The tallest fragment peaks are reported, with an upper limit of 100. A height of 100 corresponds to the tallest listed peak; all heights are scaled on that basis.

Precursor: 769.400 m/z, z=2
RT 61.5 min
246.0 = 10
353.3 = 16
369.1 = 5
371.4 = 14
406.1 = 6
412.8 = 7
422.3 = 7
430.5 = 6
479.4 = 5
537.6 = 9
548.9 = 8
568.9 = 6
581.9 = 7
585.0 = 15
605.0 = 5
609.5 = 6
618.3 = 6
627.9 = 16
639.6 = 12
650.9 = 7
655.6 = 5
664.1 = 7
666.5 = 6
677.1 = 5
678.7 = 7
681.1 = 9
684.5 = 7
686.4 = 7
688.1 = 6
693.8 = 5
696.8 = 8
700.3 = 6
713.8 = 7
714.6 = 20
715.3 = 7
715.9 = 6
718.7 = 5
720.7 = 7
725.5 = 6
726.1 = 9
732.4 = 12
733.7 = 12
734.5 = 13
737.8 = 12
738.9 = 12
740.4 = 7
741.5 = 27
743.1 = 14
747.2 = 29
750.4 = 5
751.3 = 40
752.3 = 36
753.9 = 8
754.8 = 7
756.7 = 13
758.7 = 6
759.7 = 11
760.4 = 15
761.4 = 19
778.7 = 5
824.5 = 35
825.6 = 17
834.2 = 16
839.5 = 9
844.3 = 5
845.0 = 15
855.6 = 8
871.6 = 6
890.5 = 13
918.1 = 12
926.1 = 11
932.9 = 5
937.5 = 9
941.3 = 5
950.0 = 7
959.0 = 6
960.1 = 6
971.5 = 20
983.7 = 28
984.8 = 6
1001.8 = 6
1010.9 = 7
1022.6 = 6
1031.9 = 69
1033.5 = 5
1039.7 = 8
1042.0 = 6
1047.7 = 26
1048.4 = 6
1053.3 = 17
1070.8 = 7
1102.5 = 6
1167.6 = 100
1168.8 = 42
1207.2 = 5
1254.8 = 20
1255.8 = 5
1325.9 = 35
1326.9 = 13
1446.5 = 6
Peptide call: LVASPVFSAEDQFK (almost certain)
Mods: none; Monoisotopic mass: 1536.7824 Da; Matched intensity: 31%; Cleavages seen: 9 of 13; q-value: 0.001; Residues the ladder does not order: L1-V2, S8-A9, Q12-K14
Fragment ions:
* 1167.6 = y10
* 824.5 = y7
* 1325.9 = y12
* 983.7 = b10-H2O
* 971.5 = y8
* 714.6 = b7
* 1254.8 = y11
* 825.6 = y7 M+1
* 627.9 = y11++
* 353.3 = b4-H2O
* 760.4 = precursor-H2O++
* 371.4 = b4
* 1326.9 = y12 M+1
* 1070.8 = y9
* 422.3 = y3
* 984.8 = b10-H2O M+1
* 1001.8 = b10
* 666.5 = y5
* 1255.8 = y11 M+1

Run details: Digestion was done with trypsin. For these measurements the instrument was LTQ Orbitrap Elite. Fragment m/z values are accurate only to about 0.5.